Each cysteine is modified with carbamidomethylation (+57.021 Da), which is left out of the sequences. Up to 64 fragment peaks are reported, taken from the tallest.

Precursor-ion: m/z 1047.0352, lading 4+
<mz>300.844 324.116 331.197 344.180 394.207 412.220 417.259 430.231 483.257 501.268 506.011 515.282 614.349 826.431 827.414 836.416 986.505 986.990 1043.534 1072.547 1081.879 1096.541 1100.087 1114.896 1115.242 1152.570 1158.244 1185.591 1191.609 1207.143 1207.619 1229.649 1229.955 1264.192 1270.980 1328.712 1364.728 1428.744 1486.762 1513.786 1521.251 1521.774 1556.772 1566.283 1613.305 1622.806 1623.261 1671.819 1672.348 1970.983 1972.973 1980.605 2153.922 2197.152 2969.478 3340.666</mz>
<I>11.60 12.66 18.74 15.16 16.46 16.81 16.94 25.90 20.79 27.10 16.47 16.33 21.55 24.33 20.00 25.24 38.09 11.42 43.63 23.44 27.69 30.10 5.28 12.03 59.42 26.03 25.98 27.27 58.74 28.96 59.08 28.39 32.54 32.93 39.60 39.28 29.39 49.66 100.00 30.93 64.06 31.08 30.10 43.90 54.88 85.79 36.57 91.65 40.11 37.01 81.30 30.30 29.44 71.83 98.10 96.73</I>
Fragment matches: 344.180 (internal LTE); 412.220 (b5-H2O); 417.259 (y3); 430.231 (b5); 483.257 (b6-H2O); 501.268 (b6); 614.349 (b7); 826.431 (b9-H2O); 986.505 (y16(2+)); 1043.534 (y27(3+)); 1191.609 (y9-NH3); 1207.143 (y20(2+)); 1556.772 (y12); 1613.305 (y28-NH3(2+))
Call: TSAVAALTEVNSADEAELSKLISTINANYIEKYEENRK
Confidence: toss-up

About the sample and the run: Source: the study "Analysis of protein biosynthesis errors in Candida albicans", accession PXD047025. In terms of species, the sample is from Candida albicans. Experimental condition: strain: T0; genotype: wild type; material: cells; medium: YPD; time: exponential phase (OD 1.0-1.5). enzyme=trypsin. The mass spectrometer used for acquisition was Q Exactive.